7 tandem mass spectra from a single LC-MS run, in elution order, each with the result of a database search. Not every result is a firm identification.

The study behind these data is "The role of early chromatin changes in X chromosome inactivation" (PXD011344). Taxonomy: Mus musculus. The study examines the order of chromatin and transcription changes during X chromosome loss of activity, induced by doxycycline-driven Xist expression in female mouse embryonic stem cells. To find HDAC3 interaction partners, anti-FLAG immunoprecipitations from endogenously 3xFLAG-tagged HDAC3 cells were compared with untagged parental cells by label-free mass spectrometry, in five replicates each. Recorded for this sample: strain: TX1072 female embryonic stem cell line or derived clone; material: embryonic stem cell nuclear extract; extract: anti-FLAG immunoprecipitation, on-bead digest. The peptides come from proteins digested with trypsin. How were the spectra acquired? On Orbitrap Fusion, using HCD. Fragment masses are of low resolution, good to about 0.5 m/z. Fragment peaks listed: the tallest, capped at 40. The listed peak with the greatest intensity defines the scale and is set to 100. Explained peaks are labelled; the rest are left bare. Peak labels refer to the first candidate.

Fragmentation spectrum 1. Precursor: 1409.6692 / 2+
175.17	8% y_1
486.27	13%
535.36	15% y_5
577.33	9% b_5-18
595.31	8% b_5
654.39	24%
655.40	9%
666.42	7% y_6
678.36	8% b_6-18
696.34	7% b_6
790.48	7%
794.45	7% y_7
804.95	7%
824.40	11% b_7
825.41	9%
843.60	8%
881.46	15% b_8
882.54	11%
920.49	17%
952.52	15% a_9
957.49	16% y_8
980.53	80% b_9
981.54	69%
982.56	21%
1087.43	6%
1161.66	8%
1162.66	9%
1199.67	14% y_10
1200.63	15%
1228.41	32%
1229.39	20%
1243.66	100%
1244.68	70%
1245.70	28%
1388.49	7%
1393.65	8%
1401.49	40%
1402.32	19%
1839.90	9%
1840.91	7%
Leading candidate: KTTTYTQGVPQNQGDLEYQMSTTAR, 99%
Source protein: Junction plakoglobin (Jup, Q02257)

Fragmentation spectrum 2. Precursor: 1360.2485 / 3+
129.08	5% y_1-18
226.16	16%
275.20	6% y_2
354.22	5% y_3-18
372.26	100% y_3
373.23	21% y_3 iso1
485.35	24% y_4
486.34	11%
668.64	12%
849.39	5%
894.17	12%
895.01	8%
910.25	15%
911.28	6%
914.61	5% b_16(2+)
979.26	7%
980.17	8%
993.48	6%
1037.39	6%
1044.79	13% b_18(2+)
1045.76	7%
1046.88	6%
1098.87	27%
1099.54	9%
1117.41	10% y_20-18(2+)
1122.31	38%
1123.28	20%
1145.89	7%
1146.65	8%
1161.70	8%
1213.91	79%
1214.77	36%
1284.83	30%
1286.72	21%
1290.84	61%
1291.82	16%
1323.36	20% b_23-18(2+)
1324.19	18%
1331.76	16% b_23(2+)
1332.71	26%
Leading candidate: KM(ox)APPPKEVEEDSEDEEMSEDEDDSSGEEEVVIPQK, 70% / KMAPPPKEVEEDSEDEEM(ox)SEDEDDSSGEEEVVIPQK, 20%
The site of the modification is ambiguous.
Source protein: Nucleolin (Ncl, P09405)

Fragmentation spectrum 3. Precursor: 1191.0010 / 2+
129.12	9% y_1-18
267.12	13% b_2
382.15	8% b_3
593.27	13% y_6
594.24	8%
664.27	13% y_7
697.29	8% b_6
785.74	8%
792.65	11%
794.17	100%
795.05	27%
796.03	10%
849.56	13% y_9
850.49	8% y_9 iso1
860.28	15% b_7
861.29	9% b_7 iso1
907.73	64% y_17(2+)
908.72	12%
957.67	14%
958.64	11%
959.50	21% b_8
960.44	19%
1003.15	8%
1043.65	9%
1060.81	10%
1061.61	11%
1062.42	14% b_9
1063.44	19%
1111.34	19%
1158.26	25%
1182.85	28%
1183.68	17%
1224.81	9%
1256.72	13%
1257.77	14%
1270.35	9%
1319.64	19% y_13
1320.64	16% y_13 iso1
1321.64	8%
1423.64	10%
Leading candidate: HEDGEEYVCPMELGQASGSSQK, 99%
Source protein: Liprin-beta-1 (Ppfibp1, Q8C8U0)

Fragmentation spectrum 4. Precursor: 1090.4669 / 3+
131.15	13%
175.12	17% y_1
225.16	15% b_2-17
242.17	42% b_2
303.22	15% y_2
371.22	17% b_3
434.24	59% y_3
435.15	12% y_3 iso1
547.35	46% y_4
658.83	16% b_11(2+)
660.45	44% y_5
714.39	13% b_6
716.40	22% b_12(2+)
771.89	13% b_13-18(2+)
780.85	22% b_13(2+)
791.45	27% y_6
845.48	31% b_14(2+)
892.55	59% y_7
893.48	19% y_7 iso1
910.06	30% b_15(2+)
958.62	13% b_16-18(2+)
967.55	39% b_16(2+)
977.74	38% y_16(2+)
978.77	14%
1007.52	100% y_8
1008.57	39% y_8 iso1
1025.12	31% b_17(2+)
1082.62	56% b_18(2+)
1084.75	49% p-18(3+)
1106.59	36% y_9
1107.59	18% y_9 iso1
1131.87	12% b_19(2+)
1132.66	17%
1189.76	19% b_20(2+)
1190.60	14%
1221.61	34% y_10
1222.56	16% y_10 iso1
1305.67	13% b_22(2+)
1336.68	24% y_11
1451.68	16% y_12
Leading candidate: LQESKQKDEDDDEEEDDDVDTMLIMQR, 99%
Source protein: Afadin (Afdn, Q9QZQ1)

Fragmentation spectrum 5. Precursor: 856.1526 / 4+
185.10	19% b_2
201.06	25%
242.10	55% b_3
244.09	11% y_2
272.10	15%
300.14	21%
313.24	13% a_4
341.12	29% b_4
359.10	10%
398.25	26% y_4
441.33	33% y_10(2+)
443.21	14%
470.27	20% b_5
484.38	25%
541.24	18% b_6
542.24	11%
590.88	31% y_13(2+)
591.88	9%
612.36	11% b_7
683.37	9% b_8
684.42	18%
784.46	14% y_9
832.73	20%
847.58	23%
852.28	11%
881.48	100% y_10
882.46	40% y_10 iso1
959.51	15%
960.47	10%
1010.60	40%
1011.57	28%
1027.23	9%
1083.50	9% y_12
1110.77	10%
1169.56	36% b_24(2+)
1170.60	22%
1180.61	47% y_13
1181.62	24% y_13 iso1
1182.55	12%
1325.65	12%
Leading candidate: (ac)-AAGVEAAAEVAATEPKMEEESGAPCVPSGNGAPGPK, 90%
Source protein: Heterogeneous nuclear ribonucleoprotein M (Hnrnpm, Q9D0E1)

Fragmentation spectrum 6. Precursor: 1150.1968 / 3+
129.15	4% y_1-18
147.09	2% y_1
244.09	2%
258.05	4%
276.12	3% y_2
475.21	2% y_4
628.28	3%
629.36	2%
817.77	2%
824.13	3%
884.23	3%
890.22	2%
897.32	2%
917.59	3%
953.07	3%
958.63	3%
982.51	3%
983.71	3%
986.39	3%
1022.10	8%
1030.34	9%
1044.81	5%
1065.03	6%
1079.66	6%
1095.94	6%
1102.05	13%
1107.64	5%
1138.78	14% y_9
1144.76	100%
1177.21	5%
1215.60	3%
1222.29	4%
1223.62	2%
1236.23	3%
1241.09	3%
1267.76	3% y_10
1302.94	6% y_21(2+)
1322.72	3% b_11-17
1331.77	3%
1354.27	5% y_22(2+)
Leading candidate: QELEEICHDLEARVEEEEERCQYLQAEK, 90%
Source protein: Myosin-9 (Myh9, Q8VDD5)

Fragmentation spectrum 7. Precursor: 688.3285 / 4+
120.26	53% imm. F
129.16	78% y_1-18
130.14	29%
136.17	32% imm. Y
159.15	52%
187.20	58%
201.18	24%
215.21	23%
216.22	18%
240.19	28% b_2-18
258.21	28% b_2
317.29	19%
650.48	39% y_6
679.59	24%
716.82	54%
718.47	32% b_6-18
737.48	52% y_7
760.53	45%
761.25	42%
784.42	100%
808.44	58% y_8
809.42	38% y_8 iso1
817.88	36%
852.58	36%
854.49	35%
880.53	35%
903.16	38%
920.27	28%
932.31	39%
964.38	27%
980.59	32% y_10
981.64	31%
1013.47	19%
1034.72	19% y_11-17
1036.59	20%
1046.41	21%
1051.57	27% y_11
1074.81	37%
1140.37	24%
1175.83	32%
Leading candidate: EKLCYVALDFEQEMATAASSSSLEK, 90%